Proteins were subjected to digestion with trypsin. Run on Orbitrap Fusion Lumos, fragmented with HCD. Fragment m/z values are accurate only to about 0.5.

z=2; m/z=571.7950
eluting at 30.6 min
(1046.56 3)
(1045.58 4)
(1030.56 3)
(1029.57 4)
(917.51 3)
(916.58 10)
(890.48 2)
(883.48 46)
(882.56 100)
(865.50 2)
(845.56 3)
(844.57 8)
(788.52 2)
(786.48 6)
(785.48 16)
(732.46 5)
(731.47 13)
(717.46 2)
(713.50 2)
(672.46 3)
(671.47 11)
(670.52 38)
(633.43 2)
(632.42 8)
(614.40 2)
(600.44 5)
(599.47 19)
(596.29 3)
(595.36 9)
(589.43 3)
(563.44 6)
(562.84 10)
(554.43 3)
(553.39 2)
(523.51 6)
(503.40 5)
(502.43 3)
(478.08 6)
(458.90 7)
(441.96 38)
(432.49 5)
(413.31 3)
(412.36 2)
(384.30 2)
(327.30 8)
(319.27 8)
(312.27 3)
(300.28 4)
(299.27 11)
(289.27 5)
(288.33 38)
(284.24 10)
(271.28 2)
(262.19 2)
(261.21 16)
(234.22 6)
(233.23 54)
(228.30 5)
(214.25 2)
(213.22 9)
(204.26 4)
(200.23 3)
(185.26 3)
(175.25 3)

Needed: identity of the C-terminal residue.
R, that is, arginine.

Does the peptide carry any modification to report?
None.

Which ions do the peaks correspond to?
175.25: y1
233.23: a2
261.21: b2
271.28: y2-NH3
288.33: y2
441.96: y8++
502.43: y4
562.84: parent-H2O++
599.47: y5
600.44: y5 isotope
670.52: y6
671.47: y6 isotope
785.48: y7
786.48: y7 isotope
865.50: y8-NH3
882.56: y8
883.48: y8 isotope
1045.58: y9
1046.56: y9 isotope

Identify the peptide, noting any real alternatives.
PYPDAPVDIR
Match probability: 99%

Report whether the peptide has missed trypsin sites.
No.

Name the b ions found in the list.
b2.